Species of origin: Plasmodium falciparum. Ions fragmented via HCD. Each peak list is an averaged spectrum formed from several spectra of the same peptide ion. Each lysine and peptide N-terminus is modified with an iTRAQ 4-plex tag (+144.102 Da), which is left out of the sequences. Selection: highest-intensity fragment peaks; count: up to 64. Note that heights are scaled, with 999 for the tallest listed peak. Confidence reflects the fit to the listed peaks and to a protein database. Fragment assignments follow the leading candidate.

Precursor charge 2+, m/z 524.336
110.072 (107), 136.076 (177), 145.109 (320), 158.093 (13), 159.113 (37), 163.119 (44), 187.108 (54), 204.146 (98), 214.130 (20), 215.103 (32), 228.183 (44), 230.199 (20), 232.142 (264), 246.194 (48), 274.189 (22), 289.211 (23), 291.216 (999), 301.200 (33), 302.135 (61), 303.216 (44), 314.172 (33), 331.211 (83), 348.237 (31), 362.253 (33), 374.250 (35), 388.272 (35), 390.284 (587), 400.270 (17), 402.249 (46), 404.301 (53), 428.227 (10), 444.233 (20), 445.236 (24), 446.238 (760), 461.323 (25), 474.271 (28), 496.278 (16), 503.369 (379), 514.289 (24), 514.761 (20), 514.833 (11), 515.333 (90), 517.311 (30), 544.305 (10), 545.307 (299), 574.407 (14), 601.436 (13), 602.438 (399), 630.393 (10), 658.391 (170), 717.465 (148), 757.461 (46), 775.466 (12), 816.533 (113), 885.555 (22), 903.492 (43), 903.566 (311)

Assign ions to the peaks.
cleaved tag = 145.109; internal-VD-28 = 187.108; a1 = 204.146; internal-VD = 215.103; b1 = 232.142; y1-17 = 274.189; y1 = 291.216; a2 = 303.216; internal-VDV = 314.172; b2 = 331.211; y2 = 390.284; b3-18 = 428.227; b3 = 446.238; y3 = 503.369; precursor-18(2+) = 515.333; a4 = 517.311; b4 = 545.307; y4 = 602.438; a5 = 630.393; b5 = 658.391; y5 = 717.465; b6 = 757.461; y6 = 816.533

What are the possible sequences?
SVDVLVK [99%]

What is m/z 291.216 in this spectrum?
m/z 291.216 represents y1, namely the last residue (K), charge 1+.

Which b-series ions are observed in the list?
b1, b2, b3, b4, b5 and b6.

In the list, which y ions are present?
y1, y2, y3, y4, y5 and y6.